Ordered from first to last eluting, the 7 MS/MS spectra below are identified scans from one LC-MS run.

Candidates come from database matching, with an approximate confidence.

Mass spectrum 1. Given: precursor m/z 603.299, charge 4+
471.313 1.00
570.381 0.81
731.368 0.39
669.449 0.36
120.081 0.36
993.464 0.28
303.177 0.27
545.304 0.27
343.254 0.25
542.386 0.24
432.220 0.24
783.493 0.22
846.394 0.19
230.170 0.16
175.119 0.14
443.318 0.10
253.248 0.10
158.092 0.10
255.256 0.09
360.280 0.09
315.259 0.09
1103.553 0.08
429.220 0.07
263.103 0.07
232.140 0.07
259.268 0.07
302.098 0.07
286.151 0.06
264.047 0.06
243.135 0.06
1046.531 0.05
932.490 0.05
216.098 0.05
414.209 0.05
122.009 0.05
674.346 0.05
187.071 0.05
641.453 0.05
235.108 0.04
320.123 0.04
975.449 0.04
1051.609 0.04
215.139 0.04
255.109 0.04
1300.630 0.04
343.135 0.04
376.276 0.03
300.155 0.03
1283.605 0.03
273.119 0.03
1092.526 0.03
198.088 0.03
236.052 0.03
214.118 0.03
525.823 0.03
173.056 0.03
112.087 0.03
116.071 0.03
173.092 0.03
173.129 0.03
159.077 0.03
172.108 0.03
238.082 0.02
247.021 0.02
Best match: [+229.1629]-LQVVNC[+45.9877]NGNTVFDGELEAGR
Match probability: 90%
Observed mass: 2409.167 Da
Ions assigned:
471.313 1.00 <b2>
570.381 0.81 <b3>
731.368 0.39 <y7>
669.449 0.36 <b4>
120.081 0.36 <immonium F>
993.464 0.28 <y9>
303.177 0.27 <y3>
545.304 0.27 <y5>
343.254 0.25 <b1>
542.386 0.24 <a3>
432.220 0.24 <y4>
783.493 0.22 <b5>
846.394 0.19 <y8>
230.170 0.16 <intact tag>
175.119 0.14 <y1>
443.318 0.10 <a2>
253.248 0.10 <unassigned>
158.092 0.10 <y1-NH3>
255.256 0.09 <unassigned>
360.280 0.09 <unassigned>
315.259 0.09 <a1>
1103.553 0.08 <b8>
429.220 0.07 <unassigned>
263.103 0.07 <internal FD>
232.140 0.07 <y2>
259.268 0.07 <unassigned>
302.098 0.07 <internal DGE>
286.151 0.06 <y3-NH3>
264.047 0.06 <internal NC[+45.9877]>
243.135 0.06 <internal EL>
1046.531 0.05 <b7>
932.490 0.05 <b6>
216.098 0.05 <internal NT>
414.209 0.05 <y4-H2O>
122.009 0.05 <unassigned>
674.346 0.05 <y6>
187.071 0.05 <internal GE>
641.453 0.05 <a4>
235.108 0.04 <internal FD-CO>
320.123 0.04 <internal FDG>
975.449 0.04 <y9-H2O>
1051.609 0.04 <unassigned>
215.139 0.04 <internal EL-CO>
255.109 0.04 <internal GNT-H2O>
1300.630 0.04 <b10-H2O>
343.135 0.04 <unassigned>
376.276 0.03 <unassigned>
300.155 0.03 <internal GEL>
1283.605 0.03 <unassigned>
273.119 0.03 <internal GNT>
1092.526 0.03 <y10>
198.088 0.03 <internal NT-H2O>
236.052 0.03 <internal NC[+45.9877]-CO>
214.118 0.03 <internal VN>
525.823 0.03 <unassigned>
173.056 0.03 <internal DG>
112.087 0.03 <immonium R-NH3>
116.071 0.03 <unassigned>
173.092 0.03 <unassigned>
173.129 0.03 <unassigned>
159.077 0.03 <internal GE-CO>
172.108 0.03 <unassigned>
238.082 0.02 <unassigned>
247.021 0.02 <unassigned>

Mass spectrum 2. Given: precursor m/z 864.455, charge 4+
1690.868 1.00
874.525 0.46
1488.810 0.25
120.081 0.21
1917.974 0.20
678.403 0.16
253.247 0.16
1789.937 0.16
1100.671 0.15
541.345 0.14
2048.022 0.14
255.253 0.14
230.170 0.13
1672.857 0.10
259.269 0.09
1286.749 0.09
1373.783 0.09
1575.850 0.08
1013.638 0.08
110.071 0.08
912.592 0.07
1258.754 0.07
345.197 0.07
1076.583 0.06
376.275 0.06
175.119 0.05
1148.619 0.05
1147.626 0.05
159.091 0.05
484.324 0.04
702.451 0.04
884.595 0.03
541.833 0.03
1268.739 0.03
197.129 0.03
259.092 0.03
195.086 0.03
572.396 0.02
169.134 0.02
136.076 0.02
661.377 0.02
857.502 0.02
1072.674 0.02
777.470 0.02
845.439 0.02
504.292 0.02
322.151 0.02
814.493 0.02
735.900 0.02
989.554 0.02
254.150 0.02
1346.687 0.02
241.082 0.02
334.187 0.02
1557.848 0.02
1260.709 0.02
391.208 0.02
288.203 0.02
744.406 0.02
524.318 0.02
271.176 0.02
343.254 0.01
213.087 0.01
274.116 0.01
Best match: (+229.16)-DK(+229.16)PLTSWSDSDVEEFIASDPVHGPVLR
Match probability: 99%
PTMs: a TMT 6/10/11-plex tag on the N-terminus and a TMT 6/10/11-plex tag on K2; Theoretical neutral mass: 3453.7822 Da; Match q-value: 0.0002; Protein's organism: Pisum sativum; Observed mass: 3453.791 Da
Ions assigned:
1690.868 1.00 <b11>
874.525 0.46 <y8>
1488.810 0.25 <b9>
120.081 0.21 <immonium F>
1917.974 0.20 <unassigned>
678.403 0.16 <y6>
253.247 0.16 <unassigned>
1789.937 0.16 <b12>
1100.671 0.15 <b6>
541.345 0.14 <y5>
2048.022 0.14 <b14>
255.253 0.14 <unassigned>
230.170 0.13 <intact tag>
1672.857 0.10 <b11-H2O>
259.269 0.09 <unassigned>
1286.749 0.09 <b7>
1373.783 0.09 <b8>
1575.850 0.08 <b10>
1013.638 0.08 <b5>
110.071 0.08 <immonium H>
912.592 0.07 <b4>
1258.754 0.07 <a7>
345.197 0.07 <b1>
1076.583 0.06 <y10>
376.275 0.06 <unassigned>
175.119 0.05 <y1>
1148.619 0.05 <unassigned>
1147.626 0.05 <y11>
159.091 0.05 <immonium W>
484.324 0.04 <y4>
702.451 0.04 <b2>
884.595 0.03 <a4>
541.833 0.03 <b6-H2O 2+>
1268.739 0.03 <b7-H2O>
197.129 0.03 <internal PV>
259.092 0.03 <internal EE>
195.086 0.03 <internal HG>
572.396 0.02 <unassigned>
169.134 0.02 <internal PV-CO>
136.076 0.02 <unassigned>
661.377 0.02 <y6-NH3>
857.502 0.02 <y8-NH3>
1072.674 0.02 <a6>
777.470 0.02 <y7>
845.439 0.02 <unassigned>
504.292 0.02 <unassigned>
322.151 0.02 <unassigned>
814.493 0.02 <unassigned>
735.900 0.02 <b9-H2O 2+>
989.554 0.02 <y9>
254.150 0.02 <internal GPV>
1346.687 0.02 <unassigned>
241.082 0.02 <internal EE-H2O>
334.187 0.02 <internal PVH>
1557.848 0.02 <unassigned>
1260.709 0.02 <y12>
391.208 0.02 <internal PVHG>
288.203 0.02 <y2>
744.406 0.02 <unassigned>
524.318 0.02 <y5-NH3>
271.176 0.02 <y5 2+>
343.254 0.01 <unassigned>
213.087 0.01 <internal DP>
274.116 0.01 <unassigned>

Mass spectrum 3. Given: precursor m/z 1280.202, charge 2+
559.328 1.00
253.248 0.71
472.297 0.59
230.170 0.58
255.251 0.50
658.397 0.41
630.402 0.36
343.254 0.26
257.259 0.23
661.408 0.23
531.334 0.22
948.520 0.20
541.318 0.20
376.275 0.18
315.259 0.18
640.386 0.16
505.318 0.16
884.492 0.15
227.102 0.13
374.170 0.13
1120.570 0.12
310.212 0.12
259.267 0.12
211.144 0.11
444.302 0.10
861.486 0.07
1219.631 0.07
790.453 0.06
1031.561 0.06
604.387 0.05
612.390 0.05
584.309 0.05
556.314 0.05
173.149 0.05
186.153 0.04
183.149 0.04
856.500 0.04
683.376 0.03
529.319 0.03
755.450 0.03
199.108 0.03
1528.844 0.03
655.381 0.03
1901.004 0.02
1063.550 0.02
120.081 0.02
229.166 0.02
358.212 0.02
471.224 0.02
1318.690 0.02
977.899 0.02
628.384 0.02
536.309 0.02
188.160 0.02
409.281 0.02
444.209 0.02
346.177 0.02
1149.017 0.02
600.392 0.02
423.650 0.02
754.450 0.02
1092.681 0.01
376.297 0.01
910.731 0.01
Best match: (+229.16)-IESVPEFPLVVGDSAEGVEK(+229.16)
Match probability: 99%
PTMs: a TMT 6/10/11-plex tag on the N-terminus and a TMT 6/10/11-plex tag on K20; Theoretical neutral mass: 2558.3885 Da; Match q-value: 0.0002; Observed mass: 2558.389 Da
Ions assigned:
559.328 1.00 <b3>
253.248 0.71 <unassigned>
472.297 0.59 <b2>
230.170 0.58 <intact tag>
255.251 0.50 <unassigned>
658.397 0.41 <b4>
630.402 0.36 <a4>
343.254 0.26 <b1>
257.259 0.23 <unassigned>
661.408 0.23 <y4>
531.334 0.22 <a3>
948.520 0.20 <y7>
541.318 0.20 <b3-H2O>
376.275 0.18 <y1>
315.259 0.18 <a1>
640.386 0.16 <b4-H2O>
505.318 0.16 <y2>
884.492 0.15 <b6>
227.102 0.13 <internal PE>
374.170 0.13 <internal PEF>
1120.570 0.12 <y9>
310.212 0.12 <internal PLV>
259.267 0.12 <unassigned>
211.144 0.11 <internal PL>
444.302 0.10 <a2>
861.486 0.07 <y6>
1219.631 0.07 <y10>
790.453 0.06 <y5>
1031.561 0.06 <b7>
604.387 0.05 <y3>
612.390 0.05 <unassigned>
584.309 0.05 <internal PEFPL>
556.314 0.05 <unassigned>
173.149 0.05 <unassigned>
186.153 0.04 <unassigned>
183.149 0.04 <internal PL-CO>
856.500 0.04 <a6>
683.376 0.03 <internal PEFPLV>
529.319 0.03 <unassigned>
755.450 0.03 <b5>
199.108 0.03 <internal PE-CO>
1528.844 0.03 <y13>
655.381 0.03 <unassigned>
1901.004 0.02 <unassigned>
1063.550 0.02 <y8>
120.081 0.02 <immonium F>
229.166 0.02 <unassigned>
358.212 0.02 <internal FPL>
471.224 0.02 <internal PEFP>
1318.690 0.02 <unassigned>
977.899 0.02 <unassigned>
628.384 0.02 <unassigned>
536.309 0.02 <unassigned>
188.160 0.02 <unassigned>
409.281 0.02 <internal PLVV>
444.209 0.02 <unassigned>
346.177 0.02 <unassigned>
1149.017 0.02 <unassigned>
600.392 0.02 <unassigned>
423.650 0.02 <unassigned>
754.450 0.02 <unassigned>
1092.681 0.01 <unassigned>
376.297 0.01 <unassigned>
910.731 0.01 <unassigned>

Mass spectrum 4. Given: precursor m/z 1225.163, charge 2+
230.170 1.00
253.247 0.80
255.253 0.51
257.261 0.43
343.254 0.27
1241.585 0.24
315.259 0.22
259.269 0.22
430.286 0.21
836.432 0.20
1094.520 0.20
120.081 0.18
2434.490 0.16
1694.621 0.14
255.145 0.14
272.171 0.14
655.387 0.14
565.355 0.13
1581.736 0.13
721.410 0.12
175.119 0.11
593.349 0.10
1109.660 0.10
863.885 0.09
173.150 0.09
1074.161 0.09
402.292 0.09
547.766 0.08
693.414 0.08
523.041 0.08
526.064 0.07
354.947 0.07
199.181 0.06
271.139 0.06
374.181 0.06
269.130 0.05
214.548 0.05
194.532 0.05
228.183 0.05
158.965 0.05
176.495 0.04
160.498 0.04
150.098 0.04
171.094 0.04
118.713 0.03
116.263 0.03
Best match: (+229.16)-LSYQDEEFVVLLENGVIPR
Match probability: 99%
PTMs: a TMT 6/10/11-plex tag on the N-terminus; Theoretical neutral mass: 2448.3103 Da; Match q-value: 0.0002; Protein's organism: Pisum sativum; Observed mass: 2448.311 Da
Ions assigned:
230.170 1.00 <intact tag>
253.247 0.80 <unassigned>
255.253 0.51 <unassigned>
257.261 0.43 <unassigned>
343.254 0.27 <b1>
1241.585 0.24 <b8>
315.259 0.22 <a1>
259.269 0.22 <unassigned>
430.286 0.21 <b2>
836.432 0.20 <b5>
1094.520 0.20 <b7>
120.081 0.18 <immonium F>
2434.490 0.16 <unassigned>
1694.621 0.14 <unassigned>
255.145 0.14 <y2-NH3>
272.171 0.14 <y2>
655.387 0.14 <y6>
565.355 0.13 <a3>
1581.736 0.13 <unassigned>
721.410 0.12 <b4>
175.119 0.11 <y1>
593.349 0.10 <b3>
1109.660 0.10 <y10>
863.885 0.09 <unassigned>
173.150 0.09 <unassigned>
1074.161 0.09 <unassigned>
402.292 0.09 <a2>
547.766 0.08 <unassigned>
693.414 0.08 <a4>
523.041 0.08 <unassigned>
526.064 0.07 <unassigned>
354.947 0.07 <unassigned>
199.181 0.06 <unassigned>
271.139 0.06 <internal NGV>
374.181 0.06 <unassigned>
269.130 0.05 <unassigned>
214.548 0.05 <unassigned>
194.532 0.05 <unassigned>
228.183 0.05 <unassigned>
158.965 0.05 <unassigned>
176.495 0.04 <unassigned>
160.498 0.04 <unassigned>
150.098 0.04 <unassigned>
171.094 0.04 <unassigned>
118.713 0.03 <unassigned>
116.263 0.03 <unassigned>

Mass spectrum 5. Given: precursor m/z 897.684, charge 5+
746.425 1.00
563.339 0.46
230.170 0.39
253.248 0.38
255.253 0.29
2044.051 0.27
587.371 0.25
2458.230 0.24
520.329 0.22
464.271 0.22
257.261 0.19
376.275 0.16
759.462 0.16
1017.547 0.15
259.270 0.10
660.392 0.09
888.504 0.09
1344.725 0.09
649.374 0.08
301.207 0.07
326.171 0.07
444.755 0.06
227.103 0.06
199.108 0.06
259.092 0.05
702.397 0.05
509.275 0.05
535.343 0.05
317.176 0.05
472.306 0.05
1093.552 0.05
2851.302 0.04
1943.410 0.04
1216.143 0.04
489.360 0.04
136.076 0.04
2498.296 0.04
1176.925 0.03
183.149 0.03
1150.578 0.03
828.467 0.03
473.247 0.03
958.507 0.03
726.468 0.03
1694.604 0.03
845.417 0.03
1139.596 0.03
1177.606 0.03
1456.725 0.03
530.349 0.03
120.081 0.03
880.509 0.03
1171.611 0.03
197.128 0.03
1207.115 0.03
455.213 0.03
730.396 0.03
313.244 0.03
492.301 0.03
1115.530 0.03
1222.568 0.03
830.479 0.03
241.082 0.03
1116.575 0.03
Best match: (+229.16)-AYVPVEEVLDGEEIDRWVEILDEEK(+229.16)NPIPEGSK(+229.16)
Match probability: 90%
PTMs: a TMT 6/10/11-plex tag on the N-terminus, a TMT 6/10/11-plex tag on K25 and a TMT 6/10/11-plex tag on K33; Theoretical neutral mass: 4483.3619 Da; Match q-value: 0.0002; Protein's organism: Pisum sativum; Observed mass: 4483.384 Da
Ions assigned:
746.425 1.00 <y5>
563.339 0.46 <b3>
230.170 0.39 <intact tag>
253.248 0.38 <unassigned>
255.253 0.29 <unassigned>
2044.051 0.27 <b16>
587.371 0.25 <unassigned>
2458.230 0.24 <b19>
520.329 0.22 <y3>
464.271 0.22 <b2>
257.261 0.19 <unassigned>
376.275 0.16 <y1>
759.462 0.16 <b5>
1017.547 0.15 <b7>
259.270 0.10 <unassigned>
660.392 0.09 <b4>
888.504 0.09 <b6>
1344.725 0.09 <b10>
649.374 0.08 <y4>
301.207 0.07 <b1>
326.171 0.07 <internal PVE>
444.755 0.06 <unassigned>
227.103 0.06 <internal PE>
199.108 0.06 <internal PE-CO>
259.092 0.05 <internal EE>
702.397 0.05 <unassigned>
509.275 0.05 <unassigned>
535.343 0.05 <a3>
317.176 0.05 <unassigned>
472.306 0.05 <internal K(+229.16)N>
1093.552 0.05 <unassigned>
2851.302 0.04 <unassigned>
1943.410 0.04 <unassigned>
1216.143 0.04 <unassigned>
489.360 0.04 <unassigned>
136.076 0.04 <immonium Y>
2498.296 0.04 <unassigned>
1176.925 0.03 <unassigned>
183.149 0.03 <unassigned>
1150.578 0.03 <unassigned>
828.467 0.03 <unassigned>
473.247 0.03 <unassigned>
958.507 0.03 <unassigned>
726.468 0.03 <unassigned>
1694.604 0.03 <unassigned>
845.417 0.03 <unassigned>
1139.596 0.03 <unassigned>
1177.606 0.03 <unassigned>
1456.725 0.03 <unassigned>
530.349 0.03 <unassigned>
120.081 0.03 <unassigned>
880.509 0.03 <unassigned>
1171.611 0.03 <unassigned>
197.128 0.03 <internal VP>
1207.115 0.03 <unassigned>
455.213 0.03 <internal PVEE>
730.396 0.03 <internal EEK(+229.16)N>
313.244 0.03 <unassigned>
492.301 0.03 <unassigned>
1115.530 0.03 <unassigned>
1222.568 0.03 <unassigned>
830.479 0.03 <unassigned>
241.082 0.03 <internal EE-H2O>
1116.575 0.03 <unassigned>

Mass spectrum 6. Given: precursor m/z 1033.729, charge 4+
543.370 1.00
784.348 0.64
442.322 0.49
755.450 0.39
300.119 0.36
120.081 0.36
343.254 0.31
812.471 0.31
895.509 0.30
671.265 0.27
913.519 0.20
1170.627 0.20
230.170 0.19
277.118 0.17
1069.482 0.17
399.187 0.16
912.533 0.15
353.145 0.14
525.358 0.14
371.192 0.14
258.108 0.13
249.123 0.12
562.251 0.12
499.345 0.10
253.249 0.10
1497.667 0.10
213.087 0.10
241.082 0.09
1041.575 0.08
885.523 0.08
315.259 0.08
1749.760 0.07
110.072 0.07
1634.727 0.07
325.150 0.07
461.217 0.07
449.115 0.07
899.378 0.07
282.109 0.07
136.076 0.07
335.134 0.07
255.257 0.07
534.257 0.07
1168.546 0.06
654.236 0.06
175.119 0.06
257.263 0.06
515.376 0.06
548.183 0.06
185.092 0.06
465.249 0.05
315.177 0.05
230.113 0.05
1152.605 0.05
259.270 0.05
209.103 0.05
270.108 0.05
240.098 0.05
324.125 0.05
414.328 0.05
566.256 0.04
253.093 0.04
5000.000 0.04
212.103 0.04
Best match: [+229.1629]-LVTPDGTQEFEC[+45.9877]PSDVYILDHAEEVGIDLPYSC[+45.9877]R
Match probability: 90%
Observed mass: 4130.887 Da
Ions assigned:
543.370 1.00 <b3>
784.348 0.64 <y6>
442.322 0.49 <b2>
755.450 0.39 <b5>
300.119 0.36 <internal PSD>
120.081 0.36 <immonium F>
343.254 0.31 <b1>
812.471 0.31 <b6>
895.509 0.30 <b7-H2O>
671.265 0.27 <y5>
913.519 0.20 <b7>
1170.627 0.20 <b9>
230.170 0.19 <intact tag>
277.118 0.17 <internal EF>
1069.482 0.17 <y9>
399.187 0.16 <internal PSDV>
912.533 0.15 <unassigned>
353.145 0.14 <unassigned>
525.358 0.14 <b3-H2O>
371.192 0.14 <unassigned>
258.108 0.13 <internal QE>
249.123 0.12 <internal EF-CO>
562.251 0.12 <internal PSDVY>
499.345 0.10 <unassigned>
253.249 0.10 <unassigned>
1497.667 0.10 <y13>
213.087 0.10 <internal PD>
241.082 0.09 <unassigned>
1041.575 0.08 <b8>
885.523 0.08 <a7>
315.259 0.08 <a1>
1749.760 0.07 <y15>
110.072 0.07 <immonium H>
1634.727 0.07 <y14>
325.150 0.07 <unassigned>
461.217 0.07 <unassigned>
449.115 0.07 <internal C[+45.9877]PSD>
899.378 0.07 <y7>
282.109 0.07 <internal PSD-H2O>
136.076 0.07 <immonium Y>
335.134 0.07 <unassigned>
255.257 0.07 <unassigned>
534.257 0.07 <unassigned>
1168.546 0.06 <y10>
654.236 0.06 <y5-NH3>
175.119 0.06 <y1>
257.263 0.06 <unassigned>
515.376 0.06 <a3>
548.183 0.06 <unassigned>
185.092 0.06 <internal PS>
465.249 0.05 <unassigned>
315.177 0.05 <unassigned>
230.113 0.05 <internal TQ>
1152.605 0.05 <b9-H2O>
259.270 0.05 <unassigned>
209.103 0.05 <internal HA>
270.108 0.05 <internal PDG>
240.098 0.05 <internal QE-H2O>
324.125 0.05 <unassigned>
414.328 0.05 <a2>
566.256 0.04 <unassigned>
253.093 0.04 <internal DH>
5000.000 0.04 <unassigned>
212.103 0.04 <internal TQ-H2O>

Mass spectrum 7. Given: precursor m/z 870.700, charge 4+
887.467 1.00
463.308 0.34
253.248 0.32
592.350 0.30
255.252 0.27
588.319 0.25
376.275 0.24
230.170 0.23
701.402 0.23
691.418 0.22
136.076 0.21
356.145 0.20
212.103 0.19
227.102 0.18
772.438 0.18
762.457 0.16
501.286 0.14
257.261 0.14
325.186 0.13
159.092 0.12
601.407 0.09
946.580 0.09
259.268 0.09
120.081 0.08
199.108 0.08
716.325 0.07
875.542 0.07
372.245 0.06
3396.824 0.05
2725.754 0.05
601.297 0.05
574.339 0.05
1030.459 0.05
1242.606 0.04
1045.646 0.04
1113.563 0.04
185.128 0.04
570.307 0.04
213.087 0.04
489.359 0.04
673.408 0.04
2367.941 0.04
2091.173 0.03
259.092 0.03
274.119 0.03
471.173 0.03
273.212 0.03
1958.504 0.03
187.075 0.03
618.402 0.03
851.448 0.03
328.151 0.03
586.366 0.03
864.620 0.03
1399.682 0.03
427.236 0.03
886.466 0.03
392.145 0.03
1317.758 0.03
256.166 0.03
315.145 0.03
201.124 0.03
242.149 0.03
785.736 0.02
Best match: (+229.16)-AAESLADPEEYPNLFEDWQVALAVESK(+229.16)
Match probability: 99%
PTMs: a TMT 6/10/11-plex tag on the N-terminus and a TMT 6/10/11-plex tag on K27; Theoretical neutral mass: 3478.7550 Da; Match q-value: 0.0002; Observed mass: 3478.771 Da
Ions assigned:
887.467 1.00 <b7>
463.308 0.34 <y2>
253.248 0.32 <unassigned>
592.350 0.30 <y3>
255.252 0.27 <unassigned>
588.319 0.25 <b4>
376.275 0.24 <y1>
230.170 0.23 <intact tag>
701.402 0.23 <b5>
691.418 0.22 <y4>
136.076 0.21 <immonium Y>
356.145 0.20 <internal PEE>
212.103 0.19 <internal PN>
227.102 0.18 <internal PE>
772.438 0.18 <b6>
762.457 0.16 <y5>
501.286 0.14 <b3>
257.261 0.14 <unassigned>
325.186 0.13 <internal PNL>
159.092 0.12 <immonium W>
601.407 0.09 <unassigned>
946.580 0.09 <y7>
259.268 0.09 <unassigned>
120.081 0.08 <immonium F>
199.108 0.08 <internal PE-CO>
716.325 0.07 <internal PNLFED>
875.542 0.07 <y6>
372.245 0.06 <b2>
3396.824 0.05 <unassigned>
2725.754 0.05 <unassigned>
601.297 0.05 <internal PNLFE>
574.339 0.05 <y3-H2O>
1030.459 0.05 <unassigned>
1242.606 0.04 <b10>
1045.646 0.04 <y8>
1113.563 0.04 <b9>
185.128 0.04 <internal LA>
570.307 0.04 <b4-H2O>
213.087 0.04 <internal DP>
489.359 0.04 <unassigned>
673.408 0.04 <y4-H2O>
2367.941 0.04 <unassigned>
2091.173 0.03 <unassigned>
259.092 0.03 <internal EE>
274.119 0.03 <unassigned>
471.173 0.03 <internal DPEE>
273.212 0.03 <a1>
1958.504 0.03 <unassigned>
187.075 0.03 <unassigned>
618.402 0.03 <unassigned>
851.448 0.03 <unassigned>
328.151 0.03 <unassigned>
586.366 0.03 <unassigned>
864.620 0.03 <unassigned>
1399.682 0.03 <unassigned>
427.236 0.03 <unassigned>
886.466 0.03 <unassigned>
392.145 0.03 <internal FED>
1317.758 0.03 <unassigned>
256.166 0.03 <internal ALA>
315.145 0.03 <internal WQ>
201.124 0.03 <internal SL>
242.149 0.03 <unassigned>
785.736 0.02 <unassigned>

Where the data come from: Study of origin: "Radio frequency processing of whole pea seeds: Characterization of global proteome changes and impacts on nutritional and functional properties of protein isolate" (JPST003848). Sample origin: Lathyrus oleraceus subsp. oleraceus. Sample conditions: material: seed protein isolate. Cleaved with trypsin. Mass spectrometer: Q Exactive.